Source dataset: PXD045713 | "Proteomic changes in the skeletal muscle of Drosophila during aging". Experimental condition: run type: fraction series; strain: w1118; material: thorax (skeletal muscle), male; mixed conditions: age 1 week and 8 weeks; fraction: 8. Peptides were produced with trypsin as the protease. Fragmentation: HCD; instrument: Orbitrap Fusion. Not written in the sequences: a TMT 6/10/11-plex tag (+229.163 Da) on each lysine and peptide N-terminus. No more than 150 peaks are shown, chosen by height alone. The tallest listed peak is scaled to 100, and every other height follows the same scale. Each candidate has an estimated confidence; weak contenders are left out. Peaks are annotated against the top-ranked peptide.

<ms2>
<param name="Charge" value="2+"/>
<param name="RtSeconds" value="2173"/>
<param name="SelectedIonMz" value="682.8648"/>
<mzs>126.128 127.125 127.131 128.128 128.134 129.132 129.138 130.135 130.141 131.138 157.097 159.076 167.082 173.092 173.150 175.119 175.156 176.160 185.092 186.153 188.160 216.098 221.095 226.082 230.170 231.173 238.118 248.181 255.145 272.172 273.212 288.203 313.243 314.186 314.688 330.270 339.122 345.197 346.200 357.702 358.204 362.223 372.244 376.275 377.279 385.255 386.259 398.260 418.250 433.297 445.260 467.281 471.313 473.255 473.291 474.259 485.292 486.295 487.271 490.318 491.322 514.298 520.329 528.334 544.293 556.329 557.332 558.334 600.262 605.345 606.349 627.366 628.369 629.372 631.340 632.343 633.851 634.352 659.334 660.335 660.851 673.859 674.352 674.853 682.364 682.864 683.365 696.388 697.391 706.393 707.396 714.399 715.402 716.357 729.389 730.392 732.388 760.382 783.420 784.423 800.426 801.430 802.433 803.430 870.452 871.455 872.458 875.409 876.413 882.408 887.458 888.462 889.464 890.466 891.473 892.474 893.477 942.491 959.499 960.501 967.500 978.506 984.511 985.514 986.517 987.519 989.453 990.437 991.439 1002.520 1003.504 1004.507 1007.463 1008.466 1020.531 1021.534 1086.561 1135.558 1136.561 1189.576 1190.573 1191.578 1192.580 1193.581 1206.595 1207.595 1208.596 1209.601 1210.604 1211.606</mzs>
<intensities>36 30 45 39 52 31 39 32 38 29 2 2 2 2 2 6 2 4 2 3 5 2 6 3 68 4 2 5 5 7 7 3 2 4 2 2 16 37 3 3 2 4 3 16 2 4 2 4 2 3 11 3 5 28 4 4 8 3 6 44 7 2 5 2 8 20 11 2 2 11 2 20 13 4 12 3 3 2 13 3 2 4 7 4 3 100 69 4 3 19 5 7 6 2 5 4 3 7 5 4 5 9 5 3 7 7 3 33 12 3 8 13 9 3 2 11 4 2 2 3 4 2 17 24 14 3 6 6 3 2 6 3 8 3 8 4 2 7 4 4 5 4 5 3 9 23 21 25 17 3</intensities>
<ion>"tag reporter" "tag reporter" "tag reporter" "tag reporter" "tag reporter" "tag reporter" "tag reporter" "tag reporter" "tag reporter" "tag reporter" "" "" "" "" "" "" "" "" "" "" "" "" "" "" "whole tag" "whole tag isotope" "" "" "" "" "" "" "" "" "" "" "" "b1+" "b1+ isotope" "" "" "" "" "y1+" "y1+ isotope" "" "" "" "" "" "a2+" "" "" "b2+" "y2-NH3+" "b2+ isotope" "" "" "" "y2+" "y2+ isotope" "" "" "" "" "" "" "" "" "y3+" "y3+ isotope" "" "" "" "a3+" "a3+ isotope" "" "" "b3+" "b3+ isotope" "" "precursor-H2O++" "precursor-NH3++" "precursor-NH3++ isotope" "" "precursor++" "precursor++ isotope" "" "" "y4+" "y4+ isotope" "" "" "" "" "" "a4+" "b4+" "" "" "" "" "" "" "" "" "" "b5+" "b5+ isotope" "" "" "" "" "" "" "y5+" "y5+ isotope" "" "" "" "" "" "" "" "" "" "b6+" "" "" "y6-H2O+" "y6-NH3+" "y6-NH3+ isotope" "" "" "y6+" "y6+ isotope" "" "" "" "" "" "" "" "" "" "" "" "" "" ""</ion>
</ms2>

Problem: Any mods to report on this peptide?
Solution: None.

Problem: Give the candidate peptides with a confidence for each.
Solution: DQWTDNK
Posterior probability: 99%